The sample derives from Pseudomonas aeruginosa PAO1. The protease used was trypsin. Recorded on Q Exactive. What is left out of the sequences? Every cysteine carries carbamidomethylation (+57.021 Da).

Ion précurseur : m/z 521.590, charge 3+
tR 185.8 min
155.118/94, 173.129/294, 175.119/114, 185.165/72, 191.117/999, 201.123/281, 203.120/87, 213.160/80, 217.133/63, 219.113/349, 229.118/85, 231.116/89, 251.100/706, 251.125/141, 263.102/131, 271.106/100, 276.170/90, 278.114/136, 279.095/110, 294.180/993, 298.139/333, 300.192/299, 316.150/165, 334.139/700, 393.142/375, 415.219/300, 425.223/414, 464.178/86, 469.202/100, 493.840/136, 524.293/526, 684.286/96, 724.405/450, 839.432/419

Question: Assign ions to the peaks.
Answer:
  294.180 y2 +FK
  425.223 y3 +M
  524.293 y4 +V
  724.405 y6 +SL
  839.432 y7 +D
  219.113 b2 +AF
  334.139 b3 +D
  276.170 y2-H2O
  191.117 a2
  173.129 internal SL-CO
  185.165 internal LV-CO
  201.123 internal SL
  203.120 internal VM-CO
  213.160 internal LV
  229.118 internal ID
  231.116 internal VM
  251.100 internal DY-CO
  263.102 internal FD
  278.114 internal YN
  279.095 internal DY
  298.139 internal IDS-H2O
  300.192 internal SLV
  316.150 internal IDS
  393.142 internal DYN
  415.219 internal DSLV

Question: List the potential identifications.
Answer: AFDYNIDSLVMFK, 99%

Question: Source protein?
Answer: Probable sugar-binding periplasmic protein (PA3190, Q9HZ48), residues 295 to 307.

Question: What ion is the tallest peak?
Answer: Identity of m/z 191.117: a2 - the first 2 residues (AF), charge 1+, minus CO.